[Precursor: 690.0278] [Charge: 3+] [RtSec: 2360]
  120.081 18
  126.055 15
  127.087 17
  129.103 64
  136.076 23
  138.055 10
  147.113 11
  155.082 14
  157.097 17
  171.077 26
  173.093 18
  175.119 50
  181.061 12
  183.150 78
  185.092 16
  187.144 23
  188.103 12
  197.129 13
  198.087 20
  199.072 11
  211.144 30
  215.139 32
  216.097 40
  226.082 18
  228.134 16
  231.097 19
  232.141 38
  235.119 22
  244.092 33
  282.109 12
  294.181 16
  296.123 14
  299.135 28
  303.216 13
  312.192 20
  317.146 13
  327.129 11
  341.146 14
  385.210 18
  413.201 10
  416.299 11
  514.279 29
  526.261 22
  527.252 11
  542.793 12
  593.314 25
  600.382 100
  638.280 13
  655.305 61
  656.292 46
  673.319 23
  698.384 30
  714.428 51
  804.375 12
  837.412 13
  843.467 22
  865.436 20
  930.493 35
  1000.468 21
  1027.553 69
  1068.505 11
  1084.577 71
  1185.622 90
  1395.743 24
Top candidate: QSTLNEPITGPSENPSLKR
Certainty: 0.99
Elemental formula: C87H146N26O32
Precursor error: +0.9 ppm
Intensity explained: 77%
Cleavages seen: 13 of 18
Protein: Uncharacterized protein (ALT_6244, A0AAN4PLL3)
Measured neutral mass: 2067.062 Da
Order not shown by the fragments: Q1-S2, L4-E6, P7-I8, P15-S16
Matched peaks: internal-GP-CO at 127.087, internal-GP at 155.082, internal-PS-CO at 157.097, y1 at 175.119, internal-PI-CO at 183.150, internal-PS at 185.092, internal-TL-CO at 187.144, a2 at 188.103, internal-TL-H2O at 197.129, b2-H2O at 198.087, b2-NH3 at 199.072, internal-PI at 211.144, internal-TL at 215.139, b2 at 216.097, internal-NE-H2O at 226.082, internal-LN at 228.134, internal-NE at 244.092, internal-PIT-H2O at 294.181, b3-H2O at 299.135, y2 at 303.216, internal-PIT at 312.192, b3 at 317.146, internal-NEP at 341.146, b4-NH3 at 413.201, y3 at 416.299, y9^2+ at 514.279, b5-H2O at 526.261, b5-NH3 at 527.252, y10^2+ at 542.793, y11^2+ at 593.314, y5 at 600.382, b6-H2O at 655.305, b6-NH3 at 656.292, b6 at 673.319, y13^2+ at 698.384, y6 at 714.428, y7 at 843.467, b8-H2O at 865.436, y8 at 930.493, y9 at 1027.553, y10 at 1084.577, y11 at 1185.622, y13 at 1395.743

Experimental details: Sample conditions: material: conidial surface peptides (trypsin shaving); medium: potato dextrose agar. Digest: trypsin. MS instrument: Q Exactive HF.